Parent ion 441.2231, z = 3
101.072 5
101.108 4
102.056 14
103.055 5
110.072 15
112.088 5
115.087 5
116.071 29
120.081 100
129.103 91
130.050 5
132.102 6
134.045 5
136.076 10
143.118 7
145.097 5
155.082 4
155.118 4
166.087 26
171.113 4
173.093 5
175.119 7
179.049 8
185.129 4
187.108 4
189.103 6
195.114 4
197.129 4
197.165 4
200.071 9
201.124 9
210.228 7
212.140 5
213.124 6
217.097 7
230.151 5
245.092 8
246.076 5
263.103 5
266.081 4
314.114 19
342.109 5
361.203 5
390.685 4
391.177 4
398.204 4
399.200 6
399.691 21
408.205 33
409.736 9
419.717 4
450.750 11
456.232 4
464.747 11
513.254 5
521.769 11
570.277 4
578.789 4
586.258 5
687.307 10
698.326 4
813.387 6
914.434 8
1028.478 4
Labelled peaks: {"166.087": "y1 +F", "230.151": "b2 +KT", "408.205": "b7++", "464.747": "b8++ +L", "521.769": "b9++ +N", "578.789": "b10++ +N", "263.103": "y2-NH3", "212.140": "b2-H2O", "213.124": "b2-NH3", "398.204": "b4-NH3", "399.200": "b7-H2O++", "399.691": "b7-NH3++", "456.232": "b8-NH3++", "513.254": "b9-NH3++", "570.277": "b10-NH3++", "101.108": "a1", "102.056": "Imm-E", "112.088": "Imm-R-NH3", "120.081": "Imm-F"}
Best hit: KTANERDLNNF (confidence 99%)
Mods: none
Molecular formula: C55H88N18O20
Calculated mass: 1320.6422 Da
Mass error: +4.0 ppm
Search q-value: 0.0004
Neutral mass: 1320.647 Da

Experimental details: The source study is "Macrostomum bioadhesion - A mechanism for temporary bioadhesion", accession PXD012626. organism=Macrostomum lignano. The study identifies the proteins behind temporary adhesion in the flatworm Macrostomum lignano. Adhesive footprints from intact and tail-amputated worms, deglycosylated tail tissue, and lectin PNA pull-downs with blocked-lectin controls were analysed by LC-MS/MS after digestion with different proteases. Peptides were produced with Lys-N as the protease. Instrument = Q Exactive; fragmentation = HCD.